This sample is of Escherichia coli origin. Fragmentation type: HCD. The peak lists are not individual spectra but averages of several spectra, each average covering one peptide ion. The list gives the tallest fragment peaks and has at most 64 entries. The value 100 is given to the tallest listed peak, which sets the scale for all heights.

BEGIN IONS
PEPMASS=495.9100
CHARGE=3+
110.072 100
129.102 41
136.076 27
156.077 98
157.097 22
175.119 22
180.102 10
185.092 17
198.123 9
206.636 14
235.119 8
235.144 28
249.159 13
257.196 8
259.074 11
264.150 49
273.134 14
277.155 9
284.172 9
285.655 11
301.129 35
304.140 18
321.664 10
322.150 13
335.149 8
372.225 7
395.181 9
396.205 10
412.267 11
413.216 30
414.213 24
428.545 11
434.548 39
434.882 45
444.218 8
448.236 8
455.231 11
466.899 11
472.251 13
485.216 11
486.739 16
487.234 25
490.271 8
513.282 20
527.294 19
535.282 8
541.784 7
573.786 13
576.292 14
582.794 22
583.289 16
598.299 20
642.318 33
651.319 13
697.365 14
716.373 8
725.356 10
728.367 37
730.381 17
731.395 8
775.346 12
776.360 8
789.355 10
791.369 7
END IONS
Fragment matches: {"y1": 156.077, "y2": 284.172, "y3": 412.267, "y3++": 206.636, "y4": 527.294, "y4++": 264.150, "y5": 642.318, "y5++": 321.664, "y6": 789.355, "y6++": 395.181, "y9++": 582.794, "y10++": 651.319, "y10+++": 434.548, "y11+++": 466.899, "b2": 185.092, "b3": 322.150, "b4": 485.216, "b5": 598.299, "b6": 697.365, "y3-NH3++": 198.123, "y6-CH4SO": 725.356, "y9-H2O++": 573.786, "b3-H2O": 304.140, "a2": 157.097, "int PH": 235.119, "int YI-CO": 249.159, "int KK": 257.196, "int HY-CO": 273.134, "int YI": 277.155, "int HY": 301.129, "int DKK": 372.225, "int HYI": 414.213, "int HYIV": 513.282, "imm(H)": 110.072, "imm(Y)": 136.076, "y10+++ isotope": 434.882, "y9++ isotope": 583.289}
Likeliest peptide: SPHYIVM(ox)N(deam)DKKH
Assignment confidence: 99%
Formula: C65H100N18O20S
Explained intensity: 68%
Stretches of unproven order: none